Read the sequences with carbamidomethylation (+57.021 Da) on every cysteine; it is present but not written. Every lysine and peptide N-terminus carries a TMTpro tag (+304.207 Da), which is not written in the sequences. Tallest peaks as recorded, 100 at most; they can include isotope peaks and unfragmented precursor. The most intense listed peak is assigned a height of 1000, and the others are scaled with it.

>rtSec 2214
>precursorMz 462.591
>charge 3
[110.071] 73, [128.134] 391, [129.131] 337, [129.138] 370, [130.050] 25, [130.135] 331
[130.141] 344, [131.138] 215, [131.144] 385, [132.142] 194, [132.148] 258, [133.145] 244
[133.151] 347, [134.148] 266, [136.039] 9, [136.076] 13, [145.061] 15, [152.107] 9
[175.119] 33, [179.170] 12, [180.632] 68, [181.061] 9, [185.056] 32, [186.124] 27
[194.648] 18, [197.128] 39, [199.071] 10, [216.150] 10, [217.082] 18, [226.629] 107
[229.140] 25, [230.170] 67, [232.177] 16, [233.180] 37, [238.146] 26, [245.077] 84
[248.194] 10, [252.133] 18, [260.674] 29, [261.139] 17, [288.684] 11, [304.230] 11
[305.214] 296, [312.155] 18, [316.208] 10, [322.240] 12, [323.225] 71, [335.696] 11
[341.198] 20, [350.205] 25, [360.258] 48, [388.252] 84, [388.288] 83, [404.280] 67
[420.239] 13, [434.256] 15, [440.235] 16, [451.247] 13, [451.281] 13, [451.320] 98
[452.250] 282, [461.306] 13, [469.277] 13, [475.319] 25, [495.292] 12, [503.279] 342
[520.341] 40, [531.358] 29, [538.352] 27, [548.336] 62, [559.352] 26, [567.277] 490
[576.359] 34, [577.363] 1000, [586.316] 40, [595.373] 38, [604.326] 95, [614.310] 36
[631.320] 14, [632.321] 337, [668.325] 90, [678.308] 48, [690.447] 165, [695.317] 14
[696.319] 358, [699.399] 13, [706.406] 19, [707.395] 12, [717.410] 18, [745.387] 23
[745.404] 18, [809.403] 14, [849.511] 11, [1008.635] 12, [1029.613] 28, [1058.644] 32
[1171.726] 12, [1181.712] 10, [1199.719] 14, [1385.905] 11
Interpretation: M[Oxidation]DELGS[Dehydrated]K (0.90)
Modified residues: oxidation on M1 and dehydration on S6
Chemical formula: C47[13C]14H102N10[15N]4O19S
Share of listed intensity explained: 79%
Bond coverage: 6 of 6
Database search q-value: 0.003
Measured neutral mass: 1384.751 Da
Stretches of unproven order: none
Annotation: 128.134 [reporter]; 129.131 [reporter]; 129.138 [reporter]; 130.135 [reporter]; 130.141 [reporter]; 131.138 [reporter]; 131.144 [reporter]; 132.142 [reporter]; 132.148 [reporter]; 133.145 [reporter]; 133.151 [reporter]; 134.148 [reporter]; 217.082 [int(DE-CO)]; 245.077 [int(DE)]; 260.674 [y2++]; 305.214 [intact tag]; 451.320 [y1]; 452.250 [b1]; 503.279 [b2-CH4SO]; 520.341 [y2]; 559.352 [y3-H2O]; 567.277 [b2]; 577.363 [y3]; 632.321 [b3-CH4SO]; 668.325 [a3]; 678.308 [b3-H2O]; 690.447 [y4]; 696.319 [b3]; 745.404 [b4-CH4SO]; 809.403 [b4]

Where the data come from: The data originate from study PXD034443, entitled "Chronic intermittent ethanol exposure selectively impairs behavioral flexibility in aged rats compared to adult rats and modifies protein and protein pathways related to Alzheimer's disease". The biological source of the sample is Rattus norvegicus. Recorded for this sample: material: hippocampus; time: aged (70 weeks old at start); tmt mix: ethanol gavage and water gavage rats; fraction: 19. Protein digestion was performed with trypsin. Instrument: Q Exactive HF.